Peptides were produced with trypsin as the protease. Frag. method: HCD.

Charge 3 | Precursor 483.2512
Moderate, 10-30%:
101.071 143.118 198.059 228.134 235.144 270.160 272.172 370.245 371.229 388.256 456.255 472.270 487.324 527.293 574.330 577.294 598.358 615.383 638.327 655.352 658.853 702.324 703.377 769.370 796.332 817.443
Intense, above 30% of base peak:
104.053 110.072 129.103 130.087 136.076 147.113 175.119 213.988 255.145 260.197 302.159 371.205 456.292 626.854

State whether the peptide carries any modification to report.
Yes, namely oxidation on M2.

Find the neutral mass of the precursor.
1446.732 Da. Working: subtract the proton mass 1.00728 from the m/z, then multiply by 3.

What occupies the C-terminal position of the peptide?
It is lysine (K).

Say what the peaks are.
147.11,y1
129.10,y1-H2O
104.05,immonium M
130.09,y1-NH3
260.20,y2
626.85,y11-CH4SO++
487.32,y4
817.44,y7
658.85,y11++
598.36,y5-NH3
371.23,y3-NH3
101.07,immonium Q
370.25,y3-H2O
388.26,y3
615.38,y5
769.37,b7-CH4SO

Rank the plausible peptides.
* MM(+15.99)RPVSDQVQIK (probable, 85%)
* M(+15.99)MRPVSDQVQIK (outside chance, 10%)

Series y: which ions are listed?
y1, y2, y3, y4, y5, y7 and y11.

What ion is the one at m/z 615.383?
m/z 615.383 represents y5, namely the last 5 residues (QVQIK), charge 1+.

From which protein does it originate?
PAT complex subunit CCDC47 (CCDC47, Q96A33, Homo sapiens), residues 237 to 248.